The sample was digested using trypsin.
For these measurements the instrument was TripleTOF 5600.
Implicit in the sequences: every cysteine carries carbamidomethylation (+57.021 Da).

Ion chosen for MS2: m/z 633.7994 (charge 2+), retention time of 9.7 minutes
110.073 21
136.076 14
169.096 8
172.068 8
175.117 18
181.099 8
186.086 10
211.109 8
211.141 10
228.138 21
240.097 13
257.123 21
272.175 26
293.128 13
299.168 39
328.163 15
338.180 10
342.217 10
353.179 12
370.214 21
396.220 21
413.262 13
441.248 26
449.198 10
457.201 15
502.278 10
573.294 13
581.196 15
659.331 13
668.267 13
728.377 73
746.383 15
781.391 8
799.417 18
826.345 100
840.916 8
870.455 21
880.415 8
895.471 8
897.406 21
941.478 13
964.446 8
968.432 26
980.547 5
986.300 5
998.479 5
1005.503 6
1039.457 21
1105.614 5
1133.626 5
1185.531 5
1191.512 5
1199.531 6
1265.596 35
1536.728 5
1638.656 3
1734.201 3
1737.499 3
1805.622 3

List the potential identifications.
  LNAAAPEFT[Phospho]PR | secure, 99%

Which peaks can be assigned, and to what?
y_6: 826.345
y_6-H3PO4: 728.377
b_3: 299.168
b_5: 441.248
y_8: 968.432
y_2: 272.175
b_4: 370.214
y_8-H3PO4: 870.455
b_2: 228.138
y_9: 1039.457
y_7-H3PO4: 799.417
y_1: 175.117
int(NAAA): 328.163
y_9-H3PO4: 941.478
b_4-NH3: 353.179
int(NA): 186.086
a_4: 342.217
y_7++: 449.198
y_4-H3PO4: 502.278
int(AP): 169.096
b_2-NH3: 211.109

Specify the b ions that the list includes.
b2, b3, b4 and b5.